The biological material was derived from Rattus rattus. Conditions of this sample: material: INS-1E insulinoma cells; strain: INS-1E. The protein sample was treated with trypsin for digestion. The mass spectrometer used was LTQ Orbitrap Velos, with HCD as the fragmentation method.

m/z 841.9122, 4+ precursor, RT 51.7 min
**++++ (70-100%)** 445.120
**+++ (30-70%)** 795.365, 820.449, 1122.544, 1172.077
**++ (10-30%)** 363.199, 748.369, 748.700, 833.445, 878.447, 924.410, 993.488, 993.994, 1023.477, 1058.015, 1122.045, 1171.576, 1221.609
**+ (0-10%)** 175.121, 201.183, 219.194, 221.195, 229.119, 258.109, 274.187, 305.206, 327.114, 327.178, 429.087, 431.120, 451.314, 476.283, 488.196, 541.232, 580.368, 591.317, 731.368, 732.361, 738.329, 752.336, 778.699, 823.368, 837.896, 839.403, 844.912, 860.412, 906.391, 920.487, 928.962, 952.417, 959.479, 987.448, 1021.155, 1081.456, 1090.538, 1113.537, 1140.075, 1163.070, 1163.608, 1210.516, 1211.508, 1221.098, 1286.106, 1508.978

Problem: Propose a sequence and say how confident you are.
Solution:
1. (ac)-M(ox)HPQSLAEEEIK(itraq8)TEQEVVEGM(ox)DISTR (confidence 99%)

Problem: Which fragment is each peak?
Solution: [(175.12, "y1"), (229.12, "internal-EV"), (258.11, "internal-EQ"), (327.11, "b2"), (363.20, "y3"), (476.28, "y4"), (488.20, "internal-TEQE"), (541.23, "b9^2+"), (591.32, "y5"), (731.37, "y7-CH4SO"), (732.36, "y7-CH4SO iso1"), (738.33, "y6"), (748.37, "b16^3+"), (748.70, "b16^3+ iso1"), (752.34, "b6"), (795.37, "y7"), (823.37, "b7"), (860.41, "y8-CH4SO"), (878.45, "b12^2+"), (906.39, "y8-H2O"), (924.41, "y8"), (928.96, "b13^2+"), (952.42, "b8"), (959.48, "y9-CH4SO"), (993.49, "b14^2+"), (993.99, "b14^2+ iso1"), (1023.48, "y9"), (1081.46, "b9"), (1113.54, "b16-NH3^2+"), (1122.05, "b16^2+"), (1122.54, "y10"), (1163.07, "b17-NH3^2+"), (1171.58, "b17^2+"), (1172.08, "b17^2+ iso1"), (1210.52, "b10"), (1211.51, "b10 iso1"), (1221.10, "b18^2+")]

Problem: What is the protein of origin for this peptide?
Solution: Zinc finger, MYND-type containing 8 (Zmynd8, A0A8I6A294, Rattus norvegicus), residues 1 to 26.

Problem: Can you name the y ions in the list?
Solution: y1, y3, y4, y5, y6, y7, y8, y9 and y10.

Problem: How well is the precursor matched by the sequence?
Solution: +2.4 ppm, based on a calculated m/z of 841.9102.

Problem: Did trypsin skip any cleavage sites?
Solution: 1, after K12.